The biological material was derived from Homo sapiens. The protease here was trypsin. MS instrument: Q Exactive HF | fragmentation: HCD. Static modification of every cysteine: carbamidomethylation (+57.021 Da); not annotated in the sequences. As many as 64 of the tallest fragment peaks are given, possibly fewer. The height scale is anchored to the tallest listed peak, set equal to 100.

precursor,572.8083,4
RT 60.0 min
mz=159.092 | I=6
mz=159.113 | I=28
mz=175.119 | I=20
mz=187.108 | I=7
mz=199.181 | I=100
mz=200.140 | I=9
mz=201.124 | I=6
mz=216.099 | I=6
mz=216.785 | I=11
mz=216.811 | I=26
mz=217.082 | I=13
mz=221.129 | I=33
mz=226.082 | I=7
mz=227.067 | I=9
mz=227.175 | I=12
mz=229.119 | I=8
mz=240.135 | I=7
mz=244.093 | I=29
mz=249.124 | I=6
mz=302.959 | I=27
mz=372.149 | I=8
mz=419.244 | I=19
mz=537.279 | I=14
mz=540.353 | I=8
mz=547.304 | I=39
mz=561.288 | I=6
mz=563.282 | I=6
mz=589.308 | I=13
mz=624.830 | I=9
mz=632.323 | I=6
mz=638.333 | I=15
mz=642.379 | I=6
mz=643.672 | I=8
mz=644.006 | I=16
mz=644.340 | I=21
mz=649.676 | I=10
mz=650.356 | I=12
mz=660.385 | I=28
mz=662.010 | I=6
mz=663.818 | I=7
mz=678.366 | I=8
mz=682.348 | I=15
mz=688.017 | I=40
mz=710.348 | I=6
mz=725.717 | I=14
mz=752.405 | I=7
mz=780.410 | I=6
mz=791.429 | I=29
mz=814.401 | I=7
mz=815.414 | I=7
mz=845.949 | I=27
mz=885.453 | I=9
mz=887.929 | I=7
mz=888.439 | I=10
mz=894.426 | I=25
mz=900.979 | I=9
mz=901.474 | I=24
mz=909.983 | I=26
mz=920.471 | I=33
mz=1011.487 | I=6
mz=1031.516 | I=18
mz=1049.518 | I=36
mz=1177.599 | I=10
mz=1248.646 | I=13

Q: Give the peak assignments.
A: 175.119 = y1; 199.181 = a2; 200.140 = int AK; 201.124 = int ID-CO; 216.099 = int QS; 227.175 = b2; 229.119 = int ID; 244.093 = int DQ; 372.149 = int DQQ; 419.244 = y3; 547.304 = y4; 589.308 = y9^2; 624.830 = y10^2; 649.676 = y16^3; 660.385 = y5; 688.017 = y17^3; 725.717 = y18^3; 791.429 = y6; 845.949 = y14^2; 900.979 = y15-H2O^2; 901.474 = y15-NH3^2; 909.983 = y15^2; 920.471 = y7; 1031.516 = y17^2; 1049.518 = y8; 1177.599 = y9; 1248.646 = y10

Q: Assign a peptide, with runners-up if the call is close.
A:
#1 LIDQQSNKLAKEEMLQMIR - 99%

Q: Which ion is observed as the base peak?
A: m/z 199.181 = a2; the first 2 residues (LI), charge 1+, minus CO.

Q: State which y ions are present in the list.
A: y1, y3, y4, y5, y6, y7, y8, y9, y10, y14, y15, y16, y17 and y18.